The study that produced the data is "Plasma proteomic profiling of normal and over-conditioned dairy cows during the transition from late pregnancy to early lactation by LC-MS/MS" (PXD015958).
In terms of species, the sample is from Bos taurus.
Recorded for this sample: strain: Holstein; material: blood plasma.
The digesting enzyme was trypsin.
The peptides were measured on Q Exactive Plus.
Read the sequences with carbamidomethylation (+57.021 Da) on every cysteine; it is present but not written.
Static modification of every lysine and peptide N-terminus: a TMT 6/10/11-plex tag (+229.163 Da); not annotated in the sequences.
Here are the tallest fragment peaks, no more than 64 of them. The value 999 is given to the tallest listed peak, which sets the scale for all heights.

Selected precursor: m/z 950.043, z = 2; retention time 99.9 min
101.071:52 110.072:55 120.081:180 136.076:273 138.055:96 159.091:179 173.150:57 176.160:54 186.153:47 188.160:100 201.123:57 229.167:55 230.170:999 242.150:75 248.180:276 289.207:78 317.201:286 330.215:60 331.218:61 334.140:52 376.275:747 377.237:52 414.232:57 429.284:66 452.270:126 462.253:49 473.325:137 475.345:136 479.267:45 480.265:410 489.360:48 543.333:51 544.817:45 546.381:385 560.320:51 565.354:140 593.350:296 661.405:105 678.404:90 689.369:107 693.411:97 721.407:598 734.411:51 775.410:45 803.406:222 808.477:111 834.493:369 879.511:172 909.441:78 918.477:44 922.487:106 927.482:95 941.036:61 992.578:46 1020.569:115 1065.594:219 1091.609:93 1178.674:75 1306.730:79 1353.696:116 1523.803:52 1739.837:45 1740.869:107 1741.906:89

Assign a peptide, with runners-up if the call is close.
SYIQLWAFDAVK
Assignment confidence: secure

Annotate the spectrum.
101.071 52 imm Q
110.072 55 ?
120.081 180 imm F
136.076 273 imm Y
138.055 96 ?
159.091 179 imm W
173.150 57 ?
176.160 54 ?
186.153 47 ?
188.160 100 ?
201.123 57 ?
229.167 55 ?
230.170 999 intact tag
242.150 75 int IQ
248.180 276 ?
289.207 78 a1
317.201 286 b1
330.215 60 ?
331.218 61 ?
334.140 52 int AFD
376.275 747 y1
377.237 52 ?
414.232 57 ?
429.284 66 ?
452.270 126 a2
462.253 49 b2-H2O
473.325 137 ?
475.345 136 y2
479.267 45 ?
480.265 410 b2
489.360 48 ?
543.333 51 ?
544.817 45 ?
546.381 385 y3
560.320 51 ?
565.354 140 a3
593.350 296 b3
661.405 105 y4
678.404 90 ?
689.369 107 ?
693.411 97 a4
721.407 598 b4
734.411 51 ?
775.410 45 ?
803.406 222 ?
808.477 111 y5
834.493 369 b5
879.511 172 y6
909.441 78 ?
918.477 44 ?
922.487 106 ?
927.482 95 ?
941.036 61 precursor-H2O^2+
992.578 46 a6
1020.569 115 b6
1065.594 219 y7
1091.609 93 b7
1178.674 75 y8
1306.730 79 y9
1353.696 116 b9
1523.803 52 b11
1739.837 45 ?
1740.869 107 ?
1741.906 89 ?

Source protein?
Protein AMBP (AMBP, P00978), residues 298 to 309 (not unique: other genes encoding it, 1).

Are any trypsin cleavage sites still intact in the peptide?
No site was missed.

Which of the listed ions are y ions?
y1, y2, y3, y4, y5, y6, y7, y8 and y9.